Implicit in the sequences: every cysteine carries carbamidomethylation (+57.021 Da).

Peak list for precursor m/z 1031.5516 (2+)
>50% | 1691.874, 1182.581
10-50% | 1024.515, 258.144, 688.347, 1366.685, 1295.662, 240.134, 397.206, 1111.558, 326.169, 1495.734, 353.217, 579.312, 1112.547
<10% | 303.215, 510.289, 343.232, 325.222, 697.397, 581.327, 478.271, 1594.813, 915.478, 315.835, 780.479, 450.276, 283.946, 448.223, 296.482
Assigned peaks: b3-H2O 240.134, b3 258.144, y2 303.215, int. PVE 326.169, b4-H2O 353.217, int. PVEA 397.206, b5-H2O 450.276, int. PVEAI 510.289, y4 579.312, int. PVEAIA 581.327, y8 1024.515, y9 1111.558, y10 1182.581, y11 1295.662, y12 1366.685, y13 1495.734, y14 1594.813, y15 1691.874
Candidate: AVSLPVEAIASPFNSFEKR
Match confidence: 0.99
Not ruled out: n/a
PTMs: none | Precursor mass error: -0.4 ppm | Backbone bonds with an ion: 11 of 18 | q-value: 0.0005 | From protein: Proline--tRNA ligase (proS, B1XP53) | Position in protein: 239-257 | Precursor neutral mass: 2061.089 Da

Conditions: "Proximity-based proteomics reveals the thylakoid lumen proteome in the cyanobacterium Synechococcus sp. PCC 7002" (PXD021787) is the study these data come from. The study's record names Synechococcus sp. and Picosynechococcus sp. PCC 7002. Conditions of this sample: strain: PCC 7002; material: cells; medium: A+ medium, 37 °C, continuous light; treatment: biotin-phenol 2.5 mM 30 min then H2O2 10 mM 1 min (APEX2 labelling); extract: streptavidin enrichment of biotinylated proteins, on-bead trypsin digest. Protein cleavage by trypsin. Data acquired on Q Exactive HF-X. The peak lists were processed by MaxQuant, which moves fragments of known charge to their 1+ m/z.